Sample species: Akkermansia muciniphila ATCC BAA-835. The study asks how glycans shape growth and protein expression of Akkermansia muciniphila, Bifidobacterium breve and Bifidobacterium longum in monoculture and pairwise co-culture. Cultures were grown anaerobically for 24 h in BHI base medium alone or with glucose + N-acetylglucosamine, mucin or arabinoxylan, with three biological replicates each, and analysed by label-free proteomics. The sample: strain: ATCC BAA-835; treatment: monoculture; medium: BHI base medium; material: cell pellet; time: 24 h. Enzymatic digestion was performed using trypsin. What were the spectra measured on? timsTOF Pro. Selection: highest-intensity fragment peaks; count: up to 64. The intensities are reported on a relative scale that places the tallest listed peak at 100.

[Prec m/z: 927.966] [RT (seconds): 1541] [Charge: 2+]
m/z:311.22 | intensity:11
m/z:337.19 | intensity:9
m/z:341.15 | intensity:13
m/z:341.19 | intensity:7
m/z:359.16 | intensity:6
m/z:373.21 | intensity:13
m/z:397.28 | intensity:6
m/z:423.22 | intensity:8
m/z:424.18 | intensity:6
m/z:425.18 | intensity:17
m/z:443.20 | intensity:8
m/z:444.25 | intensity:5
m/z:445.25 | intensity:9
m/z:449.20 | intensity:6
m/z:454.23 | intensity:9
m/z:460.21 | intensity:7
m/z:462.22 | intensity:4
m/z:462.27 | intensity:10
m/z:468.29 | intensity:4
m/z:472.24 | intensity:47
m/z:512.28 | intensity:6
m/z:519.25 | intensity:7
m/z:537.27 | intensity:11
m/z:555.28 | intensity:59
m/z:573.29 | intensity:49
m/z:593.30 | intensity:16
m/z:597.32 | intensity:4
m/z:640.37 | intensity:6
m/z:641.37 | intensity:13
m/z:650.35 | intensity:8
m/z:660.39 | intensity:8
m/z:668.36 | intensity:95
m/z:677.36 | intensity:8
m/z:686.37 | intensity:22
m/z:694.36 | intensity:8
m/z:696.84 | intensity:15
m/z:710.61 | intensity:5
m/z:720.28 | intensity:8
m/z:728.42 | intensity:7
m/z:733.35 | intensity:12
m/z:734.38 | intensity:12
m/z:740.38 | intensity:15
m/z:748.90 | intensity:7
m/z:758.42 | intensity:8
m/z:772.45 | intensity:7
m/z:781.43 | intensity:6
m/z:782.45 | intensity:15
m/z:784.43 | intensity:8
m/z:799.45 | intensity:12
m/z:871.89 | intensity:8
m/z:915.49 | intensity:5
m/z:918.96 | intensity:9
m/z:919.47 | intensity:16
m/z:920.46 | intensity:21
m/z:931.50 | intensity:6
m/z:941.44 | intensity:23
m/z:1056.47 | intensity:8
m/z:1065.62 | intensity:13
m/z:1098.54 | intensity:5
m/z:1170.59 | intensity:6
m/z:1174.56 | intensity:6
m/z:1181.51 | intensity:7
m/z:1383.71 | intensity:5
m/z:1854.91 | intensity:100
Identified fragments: {"y4": 462.27, "y5": 593.30, "y6": 740.38, "y8": 941.44, "y9": 1056.47, "y12": 1383.71, "y13 2+": 748.90, "y14 2+": 784.43, "b4": 359.16, "b5": 472.24, "b6": 573.29, "b7": 686.37, "b8": 799.45, "y4-NH3": 445.25, "y8-H2O 2+": 462.22, "b4-H2O": 341.15, "b5-H2O": 454.23, "b6-H2O": 555.28, "b7-H2O": 668.36, "b8-H2O": 781.43, "b11-NH3": 1098.54, "a5": 444.25, "precursor-H2O 2+": 918.96, "precursor-NH3 2+": 919.47, "int(SAIT)": 373.21}
Call: EASAITILDNSFMSISR
Confidence: very strong
Molecular formula: C79H131N21O28S
Monoisotopic mass: 1853.9193 Da
Share of listed intensity explained: 52%
Bonds covered: 10 of 16
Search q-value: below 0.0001
Observed mass: 1853.917 Da